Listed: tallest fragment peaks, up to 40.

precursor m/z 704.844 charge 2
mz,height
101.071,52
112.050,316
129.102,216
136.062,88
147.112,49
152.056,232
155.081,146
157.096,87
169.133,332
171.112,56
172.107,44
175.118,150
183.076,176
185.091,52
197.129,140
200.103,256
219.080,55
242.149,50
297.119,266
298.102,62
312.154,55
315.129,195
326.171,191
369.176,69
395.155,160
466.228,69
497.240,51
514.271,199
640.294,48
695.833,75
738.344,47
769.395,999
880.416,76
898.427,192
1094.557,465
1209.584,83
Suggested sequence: QADPVEPSAPQNR
Probability: 99%
Lower-ranked matches: -
Modifications: none
Theoretical neutral mass: 1407.6743 Da
Backbone bonds with an ion: 6 of 12
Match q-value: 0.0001
Species: Phaeocystis antarctica
Peak assignments:
101.071 → a1
157.096 → internal-PS-CO
169.133 → internal-PV-CO
172.107 → a2
175.118 → y1
183.076 → b2-NH3
185.091 → internal-PS
197.129 → internal-PV
200.103 → b2
297.119 → b3-H2O
298.102 → b3-NH3
312.154 → internal-DPV
315.129 → b3
326.171 → internal-PVE
395.155 → b4-NH3
497.240 → y4-NH3
514.271 → y4
640.294 → b6
695.833 → precursor-H2O^2
769.395 → y7
880.416 → y8-H2O
898.427 → y8
1094.557 → y10
1209.584 → y11

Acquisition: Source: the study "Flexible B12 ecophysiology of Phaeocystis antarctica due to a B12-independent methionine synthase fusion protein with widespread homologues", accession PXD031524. Biological source: Phaeocystis antarctica. Peptides were generated by digestion with trypsin. Note that the instrument was Q Exactive.